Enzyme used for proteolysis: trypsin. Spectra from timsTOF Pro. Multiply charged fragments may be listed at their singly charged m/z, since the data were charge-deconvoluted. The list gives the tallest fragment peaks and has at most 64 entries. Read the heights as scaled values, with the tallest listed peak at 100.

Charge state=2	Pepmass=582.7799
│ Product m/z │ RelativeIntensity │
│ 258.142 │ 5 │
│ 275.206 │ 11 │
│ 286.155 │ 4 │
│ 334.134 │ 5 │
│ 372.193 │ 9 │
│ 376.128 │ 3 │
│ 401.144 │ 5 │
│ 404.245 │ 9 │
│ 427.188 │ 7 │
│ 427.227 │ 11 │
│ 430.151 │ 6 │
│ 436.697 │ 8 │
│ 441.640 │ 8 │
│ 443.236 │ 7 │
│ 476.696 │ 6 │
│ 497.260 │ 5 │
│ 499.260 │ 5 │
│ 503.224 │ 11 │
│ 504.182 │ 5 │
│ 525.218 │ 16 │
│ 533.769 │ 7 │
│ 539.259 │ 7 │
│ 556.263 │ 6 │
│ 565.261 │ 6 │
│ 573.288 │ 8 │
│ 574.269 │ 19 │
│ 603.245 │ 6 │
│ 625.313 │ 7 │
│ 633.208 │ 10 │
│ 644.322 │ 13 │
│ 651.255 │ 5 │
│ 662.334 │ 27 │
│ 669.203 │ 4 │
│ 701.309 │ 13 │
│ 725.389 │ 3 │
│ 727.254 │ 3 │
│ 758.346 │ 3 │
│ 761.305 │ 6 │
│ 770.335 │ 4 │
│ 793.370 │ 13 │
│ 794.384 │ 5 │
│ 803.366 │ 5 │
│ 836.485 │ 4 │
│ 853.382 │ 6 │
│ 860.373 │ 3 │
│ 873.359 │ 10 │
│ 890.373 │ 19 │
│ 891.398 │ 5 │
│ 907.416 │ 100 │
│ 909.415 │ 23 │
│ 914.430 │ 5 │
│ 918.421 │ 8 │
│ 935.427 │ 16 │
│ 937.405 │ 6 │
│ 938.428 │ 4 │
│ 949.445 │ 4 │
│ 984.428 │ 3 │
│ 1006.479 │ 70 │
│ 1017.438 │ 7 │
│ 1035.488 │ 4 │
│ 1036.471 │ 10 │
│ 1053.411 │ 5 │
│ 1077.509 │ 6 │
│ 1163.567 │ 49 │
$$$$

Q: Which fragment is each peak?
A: 275.206 -> y2 +KK | 404.245 -> y3 +E | 662.334 -> y5 +EE | 793.370 -> y6 +M | 907.416 -> y7 +N | 1006.479 -> y8 +V | 1077.509 -> y9 +A | 539.259 -> y9++ | 258.142 -> b3 +SAV | 372.193 -> b4 +N | 503.224 -> b5 +M | 761.305 -> b7 +EE | 890.373 -> b8 +E | 644.322 -> y5-H2O | 574.269 -> prec-NH3++

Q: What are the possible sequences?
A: SAVNMEEEKK, firm, 99%

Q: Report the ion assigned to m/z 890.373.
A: m/z: 890.373 | Ion: b8 | Description: the first 8 residues (SAVNMEEE), charge 1+